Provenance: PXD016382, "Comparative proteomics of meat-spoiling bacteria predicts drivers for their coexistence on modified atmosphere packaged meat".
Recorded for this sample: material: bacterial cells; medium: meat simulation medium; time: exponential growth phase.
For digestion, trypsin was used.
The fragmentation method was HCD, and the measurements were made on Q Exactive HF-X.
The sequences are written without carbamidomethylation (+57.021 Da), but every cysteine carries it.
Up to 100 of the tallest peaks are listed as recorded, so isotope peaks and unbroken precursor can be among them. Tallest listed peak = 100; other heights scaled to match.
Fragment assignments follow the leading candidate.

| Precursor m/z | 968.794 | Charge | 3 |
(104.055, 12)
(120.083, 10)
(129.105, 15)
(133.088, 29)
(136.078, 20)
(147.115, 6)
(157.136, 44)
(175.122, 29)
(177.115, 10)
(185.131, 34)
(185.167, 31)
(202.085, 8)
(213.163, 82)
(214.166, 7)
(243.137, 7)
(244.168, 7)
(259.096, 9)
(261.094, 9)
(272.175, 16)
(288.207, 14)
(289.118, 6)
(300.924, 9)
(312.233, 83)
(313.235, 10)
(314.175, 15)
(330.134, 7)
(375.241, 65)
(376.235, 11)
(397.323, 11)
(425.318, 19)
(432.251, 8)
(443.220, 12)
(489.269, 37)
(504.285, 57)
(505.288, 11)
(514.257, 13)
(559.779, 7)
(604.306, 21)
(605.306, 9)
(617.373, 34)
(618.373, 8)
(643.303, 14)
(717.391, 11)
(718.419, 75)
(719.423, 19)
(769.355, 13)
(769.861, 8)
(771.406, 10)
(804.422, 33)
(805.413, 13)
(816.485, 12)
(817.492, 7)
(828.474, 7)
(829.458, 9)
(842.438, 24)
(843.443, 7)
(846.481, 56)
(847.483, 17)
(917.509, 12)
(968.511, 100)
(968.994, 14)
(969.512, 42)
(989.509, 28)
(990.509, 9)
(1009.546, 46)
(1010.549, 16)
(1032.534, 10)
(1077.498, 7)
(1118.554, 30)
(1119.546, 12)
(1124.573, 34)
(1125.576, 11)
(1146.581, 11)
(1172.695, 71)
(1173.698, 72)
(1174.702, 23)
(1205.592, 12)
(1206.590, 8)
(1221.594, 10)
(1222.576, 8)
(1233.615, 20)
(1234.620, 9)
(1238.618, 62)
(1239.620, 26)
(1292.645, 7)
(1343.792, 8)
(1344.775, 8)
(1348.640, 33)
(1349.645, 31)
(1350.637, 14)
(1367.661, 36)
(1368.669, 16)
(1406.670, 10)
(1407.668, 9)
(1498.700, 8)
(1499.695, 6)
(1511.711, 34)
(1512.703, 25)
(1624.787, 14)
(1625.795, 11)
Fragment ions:
immonium M: 104.06
immonium F: 120.08
immonium Y: 136.08
a2: 157.14
y1: 175.12
b2: 185.13
SN internal: 202.09
LE internal: 243.14
EE internal: 259.10
ME internal: 261.09
y2: 288.21
SSN internal: 289.12
b3: 314.18
EEA internal: 330.13
y3: 375.24
b4: 443.22
y4: 504.29
y4 isotope: 505.29
b5: 514.26
b10^2: 559.78
y5: 617.37
y5 isotope: 618.37
b6: 643.30
y6: 718.42
y6 isotope: 719.42
b14^2: 769.36
b14^2 isotope: 769.86
b7: 771.41
y7-H2O: 828.47
y7-NH3: 829.46
b8: 842.44
b8 isotope: 843.44
y7: 846.48
y7 isotope: 847.48
b9: 989.51
b9 isotope: 990.51
y8: 1009.55
y8 isotope: 1010.55
b10: 1118.55
y9: 1124.57
y9 isotope: 1125.58
b11: 1205.59
b11 isotope: 1206.59
y10-NH3: 1221.59
y21-H2O^2: 1222.58
y10: 1238.62
y10 isotope: 1239.62
y11: 1367.66
y11 isotope: 1368.67
b13: 1406.67
b13 isotope: 1407.67
y12: 1498.70
y12 isotope: 1499.70
Matches:
#1 ALEEAEKAFESSNMENDYQTLESLR - 0.99
PTMs: none | Molecular formula: C122H190N32O48S | Monoisotopic mass: 2903.3131 Da | Explained intensity: 50% | Bonds covered: 22 of 24 | Protein: Glycine--tRNA ligase beta subunit (glyS, A0A7Z8G3R4) | Protein positions: 624-648 | Organism: Carnobacterium divergens | Neutral mass: 2903.360 Da